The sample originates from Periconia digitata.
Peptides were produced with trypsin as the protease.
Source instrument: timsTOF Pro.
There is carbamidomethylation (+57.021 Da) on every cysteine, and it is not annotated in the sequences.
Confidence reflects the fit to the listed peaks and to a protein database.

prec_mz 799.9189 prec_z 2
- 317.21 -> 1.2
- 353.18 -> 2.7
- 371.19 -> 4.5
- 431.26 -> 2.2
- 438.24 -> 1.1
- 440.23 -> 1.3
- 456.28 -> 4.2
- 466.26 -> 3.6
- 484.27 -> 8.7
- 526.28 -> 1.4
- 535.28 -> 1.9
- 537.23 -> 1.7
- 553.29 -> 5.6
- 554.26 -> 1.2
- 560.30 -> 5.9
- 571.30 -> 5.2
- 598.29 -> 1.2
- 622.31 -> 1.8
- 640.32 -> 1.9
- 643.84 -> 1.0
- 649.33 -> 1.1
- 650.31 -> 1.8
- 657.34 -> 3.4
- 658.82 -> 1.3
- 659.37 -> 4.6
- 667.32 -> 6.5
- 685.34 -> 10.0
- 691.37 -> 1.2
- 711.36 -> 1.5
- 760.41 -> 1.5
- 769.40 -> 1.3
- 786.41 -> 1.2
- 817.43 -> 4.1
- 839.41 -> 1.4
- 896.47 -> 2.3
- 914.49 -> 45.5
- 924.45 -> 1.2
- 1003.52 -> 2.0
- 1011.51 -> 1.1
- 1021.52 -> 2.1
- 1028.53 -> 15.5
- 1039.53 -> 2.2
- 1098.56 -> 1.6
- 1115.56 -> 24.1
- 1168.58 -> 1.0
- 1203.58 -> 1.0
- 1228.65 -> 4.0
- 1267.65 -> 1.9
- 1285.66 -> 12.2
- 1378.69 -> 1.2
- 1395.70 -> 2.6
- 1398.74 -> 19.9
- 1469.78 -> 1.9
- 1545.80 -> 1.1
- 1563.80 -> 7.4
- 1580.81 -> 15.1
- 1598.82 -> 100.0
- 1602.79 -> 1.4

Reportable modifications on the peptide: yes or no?
Nope.

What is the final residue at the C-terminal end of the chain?
K = lysine.

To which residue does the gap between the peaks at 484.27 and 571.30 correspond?
Gap 87.03: serine (S), residue mass 87.03.

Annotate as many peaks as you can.
precursor 1598.82; y(9) 914.49; y(11) 1115.56; y(14) 1398.74; y(10) 1028.53; y(13) 1285.66; b(7) 685.34; b(5) 484.27; y(5) 560.30; b(6)-H2O 553.29; b(6) 571.30; y(6) 659.37; b(4) 371.19; a(5) 456.28; y(8) 817.43; y(12) 1228.65; b(5)-H2O 466.26; b(4)-H2O 353.18; b(14) 1395.70; y(9)-H2O 896.47; b(11) 1039.53; y(4) 431.26; b(11)-H2O 1021.52; y(13)-H2O 1267.65; y(15) 1469.78; y(7) 760.41; b(14)-NH3 1378.69; y(3) 317.21; y(14)-NH3(2+) 691.37; y(10)-NH3 1011.51; b(12) 1168.58

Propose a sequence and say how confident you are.
EALGLSNPGTVENIGK
P(correct): 0.99
Other contenders: none close

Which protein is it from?
Mitochondrial import receptor subunit TOM40 (PDIGIT_LOCUS5689, A0A9W4XPI5), residues 45 to 60.

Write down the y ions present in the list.
y3, y4, y5, y6, y7, y8, y9, y10, y11, y12, y13, y14 and y15.

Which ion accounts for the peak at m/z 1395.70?
For m/z 1395.70, the assignment is b(14): the first 14 residues (EALGLSNPGTVENI), charge 1+.